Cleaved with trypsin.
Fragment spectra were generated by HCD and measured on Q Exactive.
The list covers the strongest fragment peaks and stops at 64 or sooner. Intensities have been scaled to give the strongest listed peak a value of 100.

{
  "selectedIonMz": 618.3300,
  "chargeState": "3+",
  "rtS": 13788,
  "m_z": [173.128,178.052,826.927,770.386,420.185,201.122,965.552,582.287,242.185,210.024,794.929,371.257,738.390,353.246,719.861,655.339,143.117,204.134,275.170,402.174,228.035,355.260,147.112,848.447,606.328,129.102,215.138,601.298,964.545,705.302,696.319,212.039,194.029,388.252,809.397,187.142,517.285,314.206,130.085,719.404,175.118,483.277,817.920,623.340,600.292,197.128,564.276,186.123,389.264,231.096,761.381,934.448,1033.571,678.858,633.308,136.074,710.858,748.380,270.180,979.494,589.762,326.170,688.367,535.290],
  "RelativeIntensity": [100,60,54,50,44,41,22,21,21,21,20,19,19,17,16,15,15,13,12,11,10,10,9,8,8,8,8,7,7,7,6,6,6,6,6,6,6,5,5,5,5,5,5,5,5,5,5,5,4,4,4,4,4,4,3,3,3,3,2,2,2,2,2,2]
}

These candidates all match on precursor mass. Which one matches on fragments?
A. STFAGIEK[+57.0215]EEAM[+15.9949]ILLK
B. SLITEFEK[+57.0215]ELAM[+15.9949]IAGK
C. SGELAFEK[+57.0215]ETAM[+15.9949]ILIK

Option: B; peptide: SLITEFEK[+57.0215]ELAM[+15.9949]IAGK. Matched b and y ions by option: 2 for A, 16 for B and 2 for C.

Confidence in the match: 0.90
Annotation:
147.11  y(1)+ +K
204.13  y(2)+ +G
275.17  y(3)+ +A
388.25  y(4)+ +I
535.29  y(5)+ +M[+15.9949]
606.33  y(6)+ +A
719.40  y(7)+ +L
848.45  y(8)+ +E
1033.57  y(9)+ +K[+57.0215]
517.29  y(9)++
655.34  y(11)++ +FE
719.86  y(12)++ +E
770.39  y(13)++ +T
826.93  y(14)++ +I
201.12  b(2)+ +SL
314.21  b(3)+ +I
129.10  y(1)-H2O+
130.09  y(1)-NH3+
186.12  y(2)-H2O+
623.34  y(11)-CH4SO++
710.86  y(12)-H2O++
738.39  y(13)-CH4SO++
761.38  y(13)-H2O++
794.93  y(14)-CH4SO++
817.92  y(14)-H2O++
173.13  a(2)+
187.14  IT-CO internal
197.13  IT-H2O internal
215.14  IT internal
231.10  TE internal